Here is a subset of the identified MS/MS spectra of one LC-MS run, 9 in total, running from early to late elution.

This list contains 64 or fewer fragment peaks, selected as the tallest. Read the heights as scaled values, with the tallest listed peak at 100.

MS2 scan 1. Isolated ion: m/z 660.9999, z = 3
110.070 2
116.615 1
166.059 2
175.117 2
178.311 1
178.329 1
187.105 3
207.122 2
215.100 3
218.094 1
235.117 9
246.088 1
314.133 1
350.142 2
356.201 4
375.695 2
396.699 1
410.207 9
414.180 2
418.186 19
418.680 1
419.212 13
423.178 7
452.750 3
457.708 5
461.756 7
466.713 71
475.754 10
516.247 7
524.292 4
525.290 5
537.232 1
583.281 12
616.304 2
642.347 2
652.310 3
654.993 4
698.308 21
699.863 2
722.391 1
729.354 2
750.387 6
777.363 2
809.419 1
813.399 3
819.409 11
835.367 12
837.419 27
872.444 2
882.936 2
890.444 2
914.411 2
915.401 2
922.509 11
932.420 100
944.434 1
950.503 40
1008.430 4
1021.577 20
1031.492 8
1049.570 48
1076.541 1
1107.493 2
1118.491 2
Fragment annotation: 175.117 [y1] | 583.281 [y5] | 698.308 [y6] | 835.367 [y7] | 418.186 [y7++] | 932.420 [y8] | 466.713 [y8++] | 1031.492 [y9] | 516.247 [y9++] | 616.304 [y11++] | 729.354 [y13++] | 813.399 [y15++] | 356.201 [b3] | 524.292 [b5] | 750.387 [b7] | 375.695 [b7++] | 837.419 [b8] | 419.212 [b8++] | 950.503 [b9] | 475.754 [b9++] | 1049.570 [b10] | 525.290 [b10++] | 642.347 [b12++] | 699.863 [b13++] | 914.411 [y8-H2O] | 915.401 [y8-NH3] | 457.708 [y8-H2O++] | 882.936 [y16-NH3++] | 819.409 [b8-H2O] | 410.207 [b8-H2O++] | 722.391 [a7] | 809.419 [a8] | 922.509 [a9] | 1021.577 [a10] | 654.993 [prec-H2O+++] | 207.122 [int PH-CO] | 235.117 [int PH] | 314.133 [int PES] | 350.142 [int PHD] | 110.070 [H immonium]
Leading candidate: AQRPAPESIVPHDYSASR
Match confidence: very strong
Also possible: -
Error: -1.7 ppm
Species: Rhodotorula toruloides

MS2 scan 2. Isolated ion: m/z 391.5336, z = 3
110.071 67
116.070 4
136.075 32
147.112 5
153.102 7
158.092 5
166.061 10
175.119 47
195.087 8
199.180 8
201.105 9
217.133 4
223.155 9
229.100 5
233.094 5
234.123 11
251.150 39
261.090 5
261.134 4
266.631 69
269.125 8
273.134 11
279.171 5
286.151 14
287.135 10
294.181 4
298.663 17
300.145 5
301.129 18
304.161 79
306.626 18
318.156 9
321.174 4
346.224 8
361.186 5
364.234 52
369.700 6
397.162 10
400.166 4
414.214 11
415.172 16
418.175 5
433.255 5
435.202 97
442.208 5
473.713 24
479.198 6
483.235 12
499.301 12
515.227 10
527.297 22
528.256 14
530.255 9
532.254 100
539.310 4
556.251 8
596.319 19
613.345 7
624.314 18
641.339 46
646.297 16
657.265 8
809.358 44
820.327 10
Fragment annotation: 175.119 [y1] | 304.161 [y2] | 435.202 [y3] | 532.254 [y4] | 266.631 [y4++] | 646.297 [y5] | 809.358 [y6] | 473.713 [y7++] | 530.255 [y8++] | 364.234 [b3] | 527.297 [b4] | 641.339 [b5] | 321.174 [b5++] | 369.700 [b6++] | 158.092 [y1-NH3] | 286.151 [y2-H2O] | 287.135 [y2-NH3] | 418.175 [y3-NH3] | 515.227 [y4-NH3] | 346.224 [b3-H2O] | 624.314 [b5-NH3] | 361.186 [b6-NH3++] | 199.180 [a2] | 499.301 [a4] | 613.345 [a5] | 201.105 [int PM-CO] | 223.155 [int LH-CO] | 229.100 [int PM] | 233.094 [int ME-CO] | 251.150 [int LH] | 261.090 [int ME] | 273.134 [int HY-CO] | 301.129 [int HY] | 414.214 [int LHY] | 415.172 [int HYN] | 528.256 [int LHYN] | 110.071 [H immonium] | 136.075 [Y immonium]
Leading candidate: LLHYNPMER
Match confidence: very strong
Also possible: -
Error: -1.6 ppm
Species: Rhodotorula toruloides

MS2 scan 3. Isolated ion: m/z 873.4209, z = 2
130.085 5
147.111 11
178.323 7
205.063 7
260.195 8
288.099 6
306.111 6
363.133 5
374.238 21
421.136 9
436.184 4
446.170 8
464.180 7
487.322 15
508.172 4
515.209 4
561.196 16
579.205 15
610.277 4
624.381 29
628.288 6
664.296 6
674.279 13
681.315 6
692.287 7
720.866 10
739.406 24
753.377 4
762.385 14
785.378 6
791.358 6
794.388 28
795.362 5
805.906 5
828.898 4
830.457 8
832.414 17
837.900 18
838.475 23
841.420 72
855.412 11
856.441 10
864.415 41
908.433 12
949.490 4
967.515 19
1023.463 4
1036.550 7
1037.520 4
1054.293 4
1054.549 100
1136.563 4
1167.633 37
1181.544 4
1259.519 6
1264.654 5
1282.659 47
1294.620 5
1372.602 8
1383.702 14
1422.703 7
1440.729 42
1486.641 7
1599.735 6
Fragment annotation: 147.111 [y1] | 260.195 [y2] | 374.238 [y3] | 487.322 [y4] | 624.381 [y5] | 739.406 [y6] | 838.475 [y7] | 967.515 [y8] | 1054.549 [y9] | 1167.633 [y10] | 1282.659 [y11] | 1383.702 [y12] | 1440.729 [y13] | 720.866 [y13++] | 794.388 [y14++] | 837.900 [y15++] | 306.111 [b3] | 363.133 [b4] | 464.180 [b5] | 579.205 [b6] | 692.287 [b7] | 1259.519 [b12] | 1372.602 [b13] | 1486.641 [b14] | 1599.735 [b15] | 130.085 [y1-NH3] | 1037.520 [y9-NH3] | 1264.654 [y11-H2O] | 762.385 [y14-CH4SO++] | 785.378 [y14-H2O++] | 805.906 [y15-CH4SO++] | 828.898 [y15-H2O++] | 288.099 [b3-H2O] | 446.170 [b5-H2O] | 515.209 [b6-CH4SO] | 561.196 [b6-H2O] | 628.288 [b7-CH4SO] | 674.279 [b7-H2O] | 791.358 [b15-H2O++] | 436.184 [a5] | 664.296 [a7] | 841.420 [prec-CH4SO++] | 864.415 [prec-H2O++] | 205.063 [int M[Oxidation]G] | 421.136 [int M[Oxidation]GTD]
Leading candidate: ASM[Oxidation]GTDISEVDHLNIK
Match confidence: very strong
Also possible: -
Error: -1.7 ppm

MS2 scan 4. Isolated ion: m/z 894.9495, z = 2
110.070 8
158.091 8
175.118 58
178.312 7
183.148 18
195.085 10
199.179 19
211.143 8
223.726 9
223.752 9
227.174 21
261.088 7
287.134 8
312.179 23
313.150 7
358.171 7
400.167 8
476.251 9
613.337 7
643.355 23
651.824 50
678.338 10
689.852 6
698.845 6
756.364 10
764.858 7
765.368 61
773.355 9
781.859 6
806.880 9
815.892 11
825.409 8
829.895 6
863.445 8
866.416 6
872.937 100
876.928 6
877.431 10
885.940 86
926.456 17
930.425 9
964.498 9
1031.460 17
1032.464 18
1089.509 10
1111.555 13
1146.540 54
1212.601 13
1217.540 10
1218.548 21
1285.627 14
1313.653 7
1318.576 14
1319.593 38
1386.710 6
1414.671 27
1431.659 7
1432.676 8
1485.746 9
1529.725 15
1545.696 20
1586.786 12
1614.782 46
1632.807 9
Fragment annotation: 175.118 [y1] | 476.251 [y4] | 678.338 [y6] | 825.409 [y7] | 926.456 [y8] | 1089.509 [y9] | 1146.540 [y10] | 651.824 [y11++] | 1431.659 [y12] | 781.859 [y13++] | 227.174 [b2] | 643.355 [b5] | 863.445 [b7] | 964.498 [b8] | 1111.555 [b9] | 1212.601 [b10] | 1313.653 [b11] | 1485.746 [b13] | 1614.782 [b14] | 158.091 [y1-NH3] | 287.134 [y2-NH3] | 358.171 [y3-NH3] | 1285.627 [y11-NH3] | 1414.671 [y12-NH3] | 1545.696 [y13-NH3] | 773.355 [y13-NH3++] | 829.895 [y14-NH3++] | 698.845 [b12-H2O++] | 199.179 [a2] | 1586.786 [a14] | 885.940 [prec-H2O++] | 261.088 [int ME]
Leading candidate: ILMERGYTFTTTAER
Match confidence: very strong
Also possible: -
Error: -1.8 ppm

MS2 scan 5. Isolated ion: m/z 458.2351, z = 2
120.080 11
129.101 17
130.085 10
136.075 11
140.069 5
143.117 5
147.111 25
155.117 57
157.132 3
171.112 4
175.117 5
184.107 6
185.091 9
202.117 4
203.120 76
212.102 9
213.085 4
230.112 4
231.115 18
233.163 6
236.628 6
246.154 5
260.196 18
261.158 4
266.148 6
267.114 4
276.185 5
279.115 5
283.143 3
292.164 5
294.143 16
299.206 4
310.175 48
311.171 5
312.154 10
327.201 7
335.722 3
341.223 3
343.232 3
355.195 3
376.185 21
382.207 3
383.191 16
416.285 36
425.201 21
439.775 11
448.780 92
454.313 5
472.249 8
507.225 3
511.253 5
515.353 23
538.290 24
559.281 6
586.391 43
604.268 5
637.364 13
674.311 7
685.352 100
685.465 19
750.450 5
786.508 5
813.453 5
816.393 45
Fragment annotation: 147.111 [y1] | 310.175 [y2] | 425.201 [y3] | 538.290 [y4] | 685.352 [y5] | 816.393 [y6] | 231.115 [b2] | 129.101 [y1-H2O] | 130.085 [y1-NH3] | 292.164 [y2-H2O] | 203.120 [a2] | 376.185 [int FID] | 507.225 [int MFID] | 120.080 [F immonium] | 136.075 [Y immonium]
Leading candidate: VMFIDYK
Match confidence: very strong
Also possible: -
Error: -1.7 ppm

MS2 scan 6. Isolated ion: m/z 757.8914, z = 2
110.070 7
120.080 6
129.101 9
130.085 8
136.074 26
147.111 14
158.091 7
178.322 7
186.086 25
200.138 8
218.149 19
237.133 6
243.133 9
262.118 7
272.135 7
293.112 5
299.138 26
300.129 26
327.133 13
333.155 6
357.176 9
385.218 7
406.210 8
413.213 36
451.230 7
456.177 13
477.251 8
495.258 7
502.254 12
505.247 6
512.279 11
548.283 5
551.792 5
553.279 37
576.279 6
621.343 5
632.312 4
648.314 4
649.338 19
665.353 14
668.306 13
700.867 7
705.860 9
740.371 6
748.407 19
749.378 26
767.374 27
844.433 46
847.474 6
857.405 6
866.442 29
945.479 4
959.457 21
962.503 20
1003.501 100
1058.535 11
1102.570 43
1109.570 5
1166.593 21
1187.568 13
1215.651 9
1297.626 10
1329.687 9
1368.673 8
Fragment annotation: 147.111 [y1] | 218.149 [y2] | 406.210 [y4] | 553.279 [y5] | 668.306 [y6] | 767.374 [y7] | 866.442 [y8] | 1003.501 [y9] | 502.254 [y9++] | 1102.570 [y10] | 551.792 [y10++] | 1215.651 [y11] | 1329.687 [y12] | 665.353 [y12++] | 700.867 [y13++] | 186.086 [b2] | 300.129 [b3] | 413.213 [b4] | 512.279 [b5] | 649.338 [b6] | 748.407 [b7] | 847.474 [b8] | 962.503 [b9] | 1109.570 [b10] | 1166.593 [b11] | 1297.626 [b12] | 1368.673 [b13] | 129.101 [y1-H2O] | 130.085 [y1-NH3] | 200.138 [y2-H2O] | 495.258 [b5-NH3] | 632.312 [b6-NH3] | 945.479 [b9-NH3] | 158.091 [a2] | 272.135 [a3] | 385.218 [a4] | 621.343 [a6] | 749.378 [prec-NH3++] | 237.133 [int VH] | 451.230 [int HVVD] | 110.070 [H immonium] | 120.080 [F immonium]
Leading candidate: NANLVHVVDFGMAK
Match confidence: very strong
Also possible: -
Error: -1.9 ppm

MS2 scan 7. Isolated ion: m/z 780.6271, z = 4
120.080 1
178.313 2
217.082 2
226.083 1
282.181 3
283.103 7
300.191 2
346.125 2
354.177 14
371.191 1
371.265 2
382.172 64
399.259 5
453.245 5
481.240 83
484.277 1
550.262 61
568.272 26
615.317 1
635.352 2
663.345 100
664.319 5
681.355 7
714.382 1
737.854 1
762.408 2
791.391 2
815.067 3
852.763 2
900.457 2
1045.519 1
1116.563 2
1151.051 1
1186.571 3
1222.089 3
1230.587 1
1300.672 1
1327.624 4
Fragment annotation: 714.382 [y6] | 900.457 [y7] | 1230.587 [y10] | 1327.624 [y11] | 664.319 [y11++] | 737.854 [y12++] | 1151.051 [y20++] | 1186.571 [y21++] | 791.391 [y21+++] | 1222.089 [y22++] | 815.067 [y22+++] | 852.763 [y23+++] | 217.082 [b2] | 346.125 [b3] | 120.080 [F immonium]
Leading candidate: TDEFAIAAMNRPALGSFPSNEWSETIHK
Match confidence: strong
Also possible: -
Error: -0.8 ppm

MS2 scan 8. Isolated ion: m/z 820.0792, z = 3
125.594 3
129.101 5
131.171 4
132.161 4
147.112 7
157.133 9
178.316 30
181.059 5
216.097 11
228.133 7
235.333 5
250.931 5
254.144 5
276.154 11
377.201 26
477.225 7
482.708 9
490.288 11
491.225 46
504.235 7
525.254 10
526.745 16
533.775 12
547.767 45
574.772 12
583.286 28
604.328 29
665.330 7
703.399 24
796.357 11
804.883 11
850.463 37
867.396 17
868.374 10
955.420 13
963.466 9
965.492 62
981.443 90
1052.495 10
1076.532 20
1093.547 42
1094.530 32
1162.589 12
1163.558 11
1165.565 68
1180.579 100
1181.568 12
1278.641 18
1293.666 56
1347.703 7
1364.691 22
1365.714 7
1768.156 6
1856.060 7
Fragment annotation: 147.112 [y1] | 276.154 [y2] | 377.201 [y3] | 490.288 [y4] | 604.328 [y5] | 703.399 [y6] | 850.463 [y7] | 965.492 [y8] | 1093.547 [y9] | 1180.579 [y10] | 1293.666 [y11] | 1364.691 [y12] | 665.330 [b6] | 796.357 [b7] | 867.396 [b8] | 981.443 [b9] | 491.225 [b9++] | 1094.530 [b10] | 547.767 [b10++] | 1165.565 [b11] | 583.286 [b11++] | 1278.641 [b12] | 804.883 [b15++] | 129.101 [y1-H2O] | 1163.558 [y10-NH3] | 482.708 [b9-NH3++] | 574.772 [b11-NH3++] | 216.097 [int SQ] | 228.133 [int NL]
Leading candidate: LPHSTEMANLALSQDFVNLTEK
Match confidence: very strong
Also possible: -
Error: -2.1 ppm

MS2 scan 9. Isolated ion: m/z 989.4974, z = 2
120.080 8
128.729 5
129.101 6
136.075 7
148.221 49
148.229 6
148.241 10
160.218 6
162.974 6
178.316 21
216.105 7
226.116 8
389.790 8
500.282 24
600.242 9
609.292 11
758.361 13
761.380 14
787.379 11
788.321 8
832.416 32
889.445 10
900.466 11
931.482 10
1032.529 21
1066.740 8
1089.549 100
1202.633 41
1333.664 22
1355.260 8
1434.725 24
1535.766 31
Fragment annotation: 761.380 [y7] | 832.416 [y8] | 931.482 [y9] | 1032.529 [y10] | 1089.549 [y11] | 1202.633 [y12] | 1333.664 [y13] | 1434.725 [y14] | 1535.766 [y15] | 889.445 [b9]
Leading candidate: AAQTATTMIGTVASEIAGER
Match confidence: strong
Also possible: -
Error: -1.7 ppm

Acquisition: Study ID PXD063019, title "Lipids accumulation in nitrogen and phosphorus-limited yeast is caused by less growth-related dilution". Species in the dataset: Yarrowia lipolytica and Rhodotorula toruloides. Sample details: strain: IFO0880; material: cells; method: label-free data-dependent acquisition, Orbitrap Fusion Lumos. Proteolytic enzyme: trypsin. MS2 fragmentation method: HCD.